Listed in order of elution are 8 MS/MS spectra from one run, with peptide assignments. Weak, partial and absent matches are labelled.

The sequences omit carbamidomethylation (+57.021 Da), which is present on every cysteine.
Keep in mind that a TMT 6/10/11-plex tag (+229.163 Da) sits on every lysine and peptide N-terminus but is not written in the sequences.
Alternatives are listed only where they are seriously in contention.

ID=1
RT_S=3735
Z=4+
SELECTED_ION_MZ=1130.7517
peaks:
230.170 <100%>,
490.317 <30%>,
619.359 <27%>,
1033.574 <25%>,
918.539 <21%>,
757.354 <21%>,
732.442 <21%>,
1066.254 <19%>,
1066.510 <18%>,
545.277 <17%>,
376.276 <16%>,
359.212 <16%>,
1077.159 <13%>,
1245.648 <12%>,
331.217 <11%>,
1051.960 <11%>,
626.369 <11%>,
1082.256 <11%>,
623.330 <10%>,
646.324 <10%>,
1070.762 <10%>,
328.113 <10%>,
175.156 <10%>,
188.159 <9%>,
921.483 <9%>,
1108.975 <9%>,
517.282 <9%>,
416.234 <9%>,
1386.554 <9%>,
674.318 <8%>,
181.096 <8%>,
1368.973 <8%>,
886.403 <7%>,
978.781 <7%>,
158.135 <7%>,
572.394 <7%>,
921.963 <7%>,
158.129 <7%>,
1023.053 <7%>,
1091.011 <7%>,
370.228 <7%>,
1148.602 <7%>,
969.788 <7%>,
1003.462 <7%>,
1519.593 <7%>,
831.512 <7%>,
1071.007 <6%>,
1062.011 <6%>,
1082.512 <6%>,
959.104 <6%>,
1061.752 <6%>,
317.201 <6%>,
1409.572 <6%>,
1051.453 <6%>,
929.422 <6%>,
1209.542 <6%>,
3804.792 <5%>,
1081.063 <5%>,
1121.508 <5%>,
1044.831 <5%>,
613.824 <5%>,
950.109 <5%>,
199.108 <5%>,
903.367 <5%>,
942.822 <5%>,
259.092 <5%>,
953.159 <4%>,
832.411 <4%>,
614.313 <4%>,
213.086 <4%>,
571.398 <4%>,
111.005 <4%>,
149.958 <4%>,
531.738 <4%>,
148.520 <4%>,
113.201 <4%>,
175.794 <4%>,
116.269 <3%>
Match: EGEET[+79.9663]EGSEEDDKENDKT[+79.9663]EEM[+15.9949]PN[+0.9840]DSVLENK, 90%
Assignments: intact tag = 230.170, internal PN[+0.9840]D = 328.113, a1 = 331.217, b1 = 359.212, y1 = 376.276, b2 = 416.234, y2 = 490.317, y7++ = 517.282, b3 = 545.277, y3 = 619.359, y9++ = 623.330, a4 = 646.324, b4 = 674.318, y4 = 732.442, b5-H3PO4 = 757.354, y5 = 831.512, b6-H3PO4 = 886.403, y6 = 918.539, y7 = 1033.574, y8 = 1148.602, y16++ = 1209.542, y9 = 1245.648

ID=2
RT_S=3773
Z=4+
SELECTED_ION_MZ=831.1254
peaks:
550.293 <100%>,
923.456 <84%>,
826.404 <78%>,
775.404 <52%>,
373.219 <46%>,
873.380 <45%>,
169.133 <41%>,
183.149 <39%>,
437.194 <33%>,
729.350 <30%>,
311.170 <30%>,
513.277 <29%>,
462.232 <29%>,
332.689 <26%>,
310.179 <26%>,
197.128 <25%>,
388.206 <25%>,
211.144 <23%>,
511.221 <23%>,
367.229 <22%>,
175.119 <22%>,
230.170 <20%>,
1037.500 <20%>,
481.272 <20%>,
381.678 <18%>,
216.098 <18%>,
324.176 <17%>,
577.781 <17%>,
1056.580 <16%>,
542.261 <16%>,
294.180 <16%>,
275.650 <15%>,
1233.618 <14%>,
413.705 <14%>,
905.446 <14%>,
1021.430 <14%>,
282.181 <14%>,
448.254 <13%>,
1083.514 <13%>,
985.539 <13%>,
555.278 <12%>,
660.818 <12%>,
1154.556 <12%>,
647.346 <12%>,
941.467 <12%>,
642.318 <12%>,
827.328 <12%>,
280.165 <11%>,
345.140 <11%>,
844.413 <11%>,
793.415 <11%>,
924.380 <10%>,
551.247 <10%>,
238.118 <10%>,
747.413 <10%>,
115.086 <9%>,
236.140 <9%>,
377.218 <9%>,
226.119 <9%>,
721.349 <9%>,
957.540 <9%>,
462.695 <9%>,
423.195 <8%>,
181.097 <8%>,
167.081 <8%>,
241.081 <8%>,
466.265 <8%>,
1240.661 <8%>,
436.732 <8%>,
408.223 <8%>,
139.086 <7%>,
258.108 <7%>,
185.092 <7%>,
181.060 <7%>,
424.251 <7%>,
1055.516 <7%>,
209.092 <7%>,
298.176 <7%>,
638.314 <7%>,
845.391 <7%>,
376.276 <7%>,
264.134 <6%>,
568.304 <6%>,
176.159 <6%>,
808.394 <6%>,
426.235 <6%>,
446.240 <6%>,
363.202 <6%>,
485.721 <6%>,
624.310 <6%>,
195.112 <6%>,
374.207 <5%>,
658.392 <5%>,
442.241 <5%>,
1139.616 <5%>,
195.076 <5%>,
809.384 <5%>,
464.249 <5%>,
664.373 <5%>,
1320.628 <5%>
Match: unassigned

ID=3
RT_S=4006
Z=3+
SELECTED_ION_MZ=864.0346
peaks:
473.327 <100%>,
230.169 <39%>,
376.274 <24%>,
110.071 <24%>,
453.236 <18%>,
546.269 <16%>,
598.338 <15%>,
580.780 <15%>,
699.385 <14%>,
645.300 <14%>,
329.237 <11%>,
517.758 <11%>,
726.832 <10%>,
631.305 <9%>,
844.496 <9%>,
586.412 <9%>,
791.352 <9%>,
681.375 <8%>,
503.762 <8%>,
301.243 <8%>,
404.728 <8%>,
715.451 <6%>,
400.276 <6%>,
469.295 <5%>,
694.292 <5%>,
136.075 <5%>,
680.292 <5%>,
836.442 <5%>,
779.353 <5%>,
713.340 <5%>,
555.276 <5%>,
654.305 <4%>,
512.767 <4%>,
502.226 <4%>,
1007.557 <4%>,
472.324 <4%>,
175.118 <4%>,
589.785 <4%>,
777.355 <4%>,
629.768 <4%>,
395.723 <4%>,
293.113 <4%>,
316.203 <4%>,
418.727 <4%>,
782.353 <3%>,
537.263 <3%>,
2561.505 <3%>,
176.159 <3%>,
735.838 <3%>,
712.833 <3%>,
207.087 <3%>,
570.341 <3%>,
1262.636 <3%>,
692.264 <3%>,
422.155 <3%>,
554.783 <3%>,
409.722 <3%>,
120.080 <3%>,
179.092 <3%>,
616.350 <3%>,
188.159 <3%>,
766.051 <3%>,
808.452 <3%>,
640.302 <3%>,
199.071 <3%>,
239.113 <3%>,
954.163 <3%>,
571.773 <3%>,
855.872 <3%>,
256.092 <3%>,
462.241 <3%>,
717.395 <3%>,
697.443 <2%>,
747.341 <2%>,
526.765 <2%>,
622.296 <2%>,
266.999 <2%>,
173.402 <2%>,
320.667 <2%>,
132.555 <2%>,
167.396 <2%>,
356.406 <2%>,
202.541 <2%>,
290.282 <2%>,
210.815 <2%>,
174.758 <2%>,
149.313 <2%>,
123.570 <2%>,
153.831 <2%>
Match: VAS[+79.9663]ETHS[+79.9663]EGS[+79.9663]EYEELPK, 70%; VASET[+79.9663]HS[+79.9663]EGS[+79.9663]EYEELPK, 10%; VAS[+79.9663]ETHSEGS[+79.9663]EY[+79.9663]EELPK, 10%
Assignments under the best match: immonium H = 110.071, immonium Y = 136.075, intact tag = 230.169, internal TH = 239.113, internal EY = 293.113, a1 = 301.243, b1 = 329.237, y1 = 376.274, b2 = 400.276, b6-H3PO4++ = 418.727, internal EYE = 422.155, b3-H3PO4 = 469.295, y2 = 473.327, b7-H3PO4++ = 502.226, y3 = 586.412, b4-H3PO4 = 598.338, y4-H2O = 697.443, b5-H3PO4 = 699.385, y4 = 715.451, b5-H2O = 779.353, b6-H3PO4 = 836.442, y5 = 844.496, y6 = 1007.557, y9-H3PO4 = 1262.636

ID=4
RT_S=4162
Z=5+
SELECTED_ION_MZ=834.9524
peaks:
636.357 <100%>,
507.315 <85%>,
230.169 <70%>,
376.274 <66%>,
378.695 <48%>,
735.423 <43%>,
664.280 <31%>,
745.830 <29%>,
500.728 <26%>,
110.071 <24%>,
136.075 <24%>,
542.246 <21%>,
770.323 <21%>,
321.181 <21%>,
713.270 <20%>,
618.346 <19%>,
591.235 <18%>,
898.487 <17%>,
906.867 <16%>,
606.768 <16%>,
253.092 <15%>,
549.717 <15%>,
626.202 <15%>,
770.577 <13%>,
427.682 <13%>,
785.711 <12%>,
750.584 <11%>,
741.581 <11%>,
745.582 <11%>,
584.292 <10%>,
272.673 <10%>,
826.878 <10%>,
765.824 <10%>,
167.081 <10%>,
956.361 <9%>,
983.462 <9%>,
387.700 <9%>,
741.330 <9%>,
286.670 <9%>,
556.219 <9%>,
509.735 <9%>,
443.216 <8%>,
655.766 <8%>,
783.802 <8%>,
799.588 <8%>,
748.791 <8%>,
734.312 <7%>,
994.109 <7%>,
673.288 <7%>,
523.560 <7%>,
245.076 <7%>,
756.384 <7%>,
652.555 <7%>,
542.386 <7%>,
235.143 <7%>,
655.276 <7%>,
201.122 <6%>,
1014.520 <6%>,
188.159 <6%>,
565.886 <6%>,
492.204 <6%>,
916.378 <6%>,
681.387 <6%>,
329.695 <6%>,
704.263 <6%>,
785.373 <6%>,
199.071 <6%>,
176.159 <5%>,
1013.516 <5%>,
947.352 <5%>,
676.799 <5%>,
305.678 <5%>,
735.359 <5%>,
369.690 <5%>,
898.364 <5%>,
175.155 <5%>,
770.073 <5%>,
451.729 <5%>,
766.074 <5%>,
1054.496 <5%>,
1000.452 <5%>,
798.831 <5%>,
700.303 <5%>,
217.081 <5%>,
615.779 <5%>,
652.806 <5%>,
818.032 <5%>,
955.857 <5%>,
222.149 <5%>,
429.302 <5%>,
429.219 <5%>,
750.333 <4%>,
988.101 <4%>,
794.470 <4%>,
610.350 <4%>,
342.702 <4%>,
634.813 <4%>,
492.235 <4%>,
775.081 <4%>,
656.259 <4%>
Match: GRES[+79.9663]DEDT[+79.9663]EDASET[+79.9663]DLAKHDEEDYVEMK, 50%; GRES[+79.9663]DEDT[+79.9663]EDAS[+79.9663]ETDLAKHDEEDYVEMK, 45%
Assignments under the best match: immonium H = 110.071, immonium Y = 136.075, internal SE-H2O = 199.071, internal SE = 217.081, b2++ = 222.149, intact tag = 230.169, internal DE = 245.076, internal HD = 253.092, b3++ = 286.670, b4-H3PO4++ = 321.181, y1 = 376.274, b5-H3PO4++ = 378.695, b5++ = 427.682, internal AK = 429.302, b6-H3PO4++ = 443.216, b6++ = 492.204, b7-H3PO4++ = 500.728, y2 = 507.315, internal LAK = 542.386, b7++ = 549.717, b8-H3PO4++ = 591.235, internal KHD = 610.350, y3-H2O = 618.346, y3 = 636.357, internal AKHD = 681.387, b10-H3PO4++ = 713.270, y4 = 735.423, b11-H3PO4++ = 748.791, b5-H3PO4 = 756.384, y5 = 898.487, b7-H3PO4 = 1000.452, y6 = 1013.516, y6 isotope = 1014.520

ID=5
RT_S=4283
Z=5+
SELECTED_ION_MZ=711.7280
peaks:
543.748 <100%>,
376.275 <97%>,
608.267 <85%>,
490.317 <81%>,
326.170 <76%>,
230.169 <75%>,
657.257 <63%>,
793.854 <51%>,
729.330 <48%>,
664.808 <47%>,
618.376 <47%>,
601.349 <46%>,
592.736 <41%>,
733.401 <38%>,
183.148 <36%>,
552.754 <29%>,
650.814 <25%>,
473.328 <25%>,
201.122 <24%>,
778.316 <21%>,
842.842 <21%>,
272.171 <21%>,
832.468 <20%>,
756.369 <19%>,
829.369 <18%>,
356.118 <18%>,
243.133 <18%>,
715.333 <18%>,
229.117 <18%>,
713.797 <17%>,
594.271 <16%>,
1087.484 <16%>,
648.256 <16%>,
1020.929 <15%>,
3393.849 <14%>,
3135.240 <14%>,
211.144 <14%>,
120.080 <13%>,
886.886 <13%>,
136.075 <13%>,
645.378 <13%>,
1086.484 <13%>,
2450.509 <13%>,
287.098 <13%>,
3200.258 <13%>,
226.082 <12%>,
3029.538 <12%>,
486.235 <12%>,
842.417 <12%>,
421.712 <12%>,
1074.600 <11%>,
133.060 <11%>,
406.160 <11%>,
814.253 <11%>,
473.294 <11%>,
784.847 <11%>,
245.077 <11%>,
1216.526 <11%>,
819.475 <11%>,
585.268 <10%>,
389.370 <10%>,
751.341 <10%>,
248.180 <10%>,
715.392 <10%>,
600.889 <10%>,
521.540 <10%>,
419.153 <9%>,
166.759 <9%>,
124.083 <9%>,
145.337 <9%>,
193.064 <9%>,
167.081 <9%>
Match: EREES[+79.9663]EDELEEAN[+0.9840]GNNPIDIEVDQNK, 80%; EREES[+79.9663]EDELEEANGNNPIDIEVDQNK isolated at M+1, 5%; other, 15%
Assignments under the best match: internal PI-CO = 183.148, internal ID-CO = 201.122, internal PI = 211.144, internal ID = 229.117, intact tag = 230.169, internal EL = 243.133, internal ED = 245.077, internal N[+0.9840]GN = 287.098, internal PID = 326.170, y1 = 376.275, b5-H3PO4++ = 421.712, y2-NH3 = 473.294, b6-H3PO4++ = 486.235, y2 = 490.317, b7-H3PO4++ = 543.748, b7++ = 592.736, y3-NH3 = 601.349, b8-H3PO4++ = 608.267, y3 = 618.376, b8-H2O++ = 648.256, b8++ = 657.257, b9-H3PO4++ = 664.808, b9++ = 713.797, y4-H2O = 715.392, b10-H3PO4++ = 729.330, y4 = 733.401, b4-NH3 = 756.369, b10++ = 778.316, b11-H3PO4++ = 793.854, b12-H3PO4++ = 829.369, y5 = 832.468, b5-H3PO4 = 842.417, b11++ = 842.842, b13-H3PO4++ = 886.886, y7 = 1074.600, b7-H3PO4 = 1086.484, b7-H3PO4 isotope = 1087.484

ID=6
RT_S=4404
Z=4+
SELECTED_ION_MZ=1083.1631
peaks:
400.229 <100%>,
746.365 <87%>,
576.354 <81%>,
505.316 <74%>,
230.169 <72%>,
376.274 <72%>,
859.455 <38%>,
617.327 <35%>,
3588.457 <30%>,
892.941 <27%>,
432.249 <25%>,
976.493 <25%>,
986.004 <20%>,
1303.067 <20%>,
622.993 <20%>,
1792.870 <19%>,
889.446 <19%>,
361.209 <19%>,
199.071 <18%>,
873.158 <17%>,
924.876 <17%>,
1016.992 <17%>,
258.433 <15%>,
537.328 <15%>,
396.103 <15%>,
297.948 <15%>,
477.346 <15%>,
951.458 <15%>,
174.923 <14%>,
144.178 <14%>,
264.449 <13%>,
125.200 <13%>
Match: MAGQEIPEEGREVEEFS[+79.9663]EDDDEDDS[+79.9663]DDS[+79.9663]EAEK, 75%; other, 25%
Assignments: intact tag = 230.169, b1 = 361.209, y1 = 376.274, b2 = 432.249, y2 = 505.316, y3 = 576.354, b4 = 617.327, b5 = 746.365, b6 = 859.455, y6-H3PO4 = 889.446, b14++ = 892.941

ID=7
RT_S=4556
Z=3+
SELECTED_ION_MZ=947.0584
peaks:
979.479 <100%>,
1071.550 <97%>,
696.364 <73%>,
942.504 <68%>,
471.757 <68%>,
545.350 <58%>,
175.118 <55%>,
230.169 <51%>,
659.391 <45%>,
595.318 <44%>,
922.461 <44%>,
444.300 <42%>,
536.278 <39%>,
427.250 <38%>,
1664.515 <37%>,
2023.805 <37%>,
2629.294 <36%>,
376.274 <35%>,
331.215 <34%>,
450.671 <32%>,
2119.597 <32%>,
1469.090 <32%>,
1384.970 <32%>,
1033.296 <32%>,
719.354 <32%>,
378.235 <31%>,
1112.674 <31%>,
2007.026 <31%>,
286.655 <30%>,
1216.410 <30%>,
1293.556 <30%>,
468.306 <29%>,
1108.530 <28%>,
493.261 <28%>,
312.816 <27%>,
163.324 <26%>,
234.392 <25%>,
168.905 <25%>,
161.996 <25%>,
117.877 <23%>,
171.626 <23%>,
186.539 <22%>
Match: TITNVS[+79.9663]DEVS[+79.9663]S[+79.9663]EEGPETGYSLR, 95%
Assignments: y1 = 175.118, intact tag = 230.169, b1 = 331.215, b2 = 444.300, b3 = 545.350, y5 = 595.318, b4 = 659.391, y6 = 696.364, y8 = 922.461, b7-H3PO4 = 942.504, y9 = 979.479, b8-H3PO4 = 1071.550, y10 = 1108.530

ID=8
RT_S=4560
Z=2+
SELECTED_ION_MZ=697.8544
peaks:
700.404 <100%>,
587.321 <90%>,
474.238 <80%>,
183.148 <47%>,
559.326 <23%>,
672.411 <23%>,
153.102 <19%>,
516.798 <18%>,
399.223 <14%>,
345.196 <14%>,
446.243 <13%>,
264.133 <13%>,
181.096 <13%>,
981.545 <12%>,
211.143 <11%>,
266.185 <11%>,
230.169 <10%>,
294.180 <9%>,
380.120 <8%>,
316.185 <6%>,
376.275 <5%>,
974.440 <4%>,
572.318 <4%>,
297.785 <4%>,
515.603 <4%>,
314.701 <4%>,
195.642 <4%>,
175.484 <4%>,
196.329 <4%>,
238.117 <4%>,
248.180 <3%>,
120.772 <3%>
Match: DEILPTT[+79.9663]PIS, 95%
Assignments: internal LP-CO = 183.148, internal LP = 211.143, intact tag = 230.169, y3 = 316.185, b1 = 345.196, internal PTT[+79.9663] = 380.120, y4-H3PO4 = 399.223, a2 = 446.243, b2 = 474.238, a3 = 559.326, b3 = 587.321, a4 = 672.411, b4 = 700.404, b7-H3PO4 = 981.545

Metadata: Taxon: Homo sapiens. Phosphoproteomics of three human biliary tract cancer cell lines treated briefly with the LAT1 inhibitor JPH203 versus untreated controls. Cells were treated for 15 or 30 minutes to find immediate phosphorylation signaling changes. The sample: material: biliary tract cancer cells; strain: KKU-100; time: 30 min; extract: Fe(III)-IMAC phosphopeptide enrichment. Protease: trypsin. The mass spectrometer used for acquisition was Q Exactive.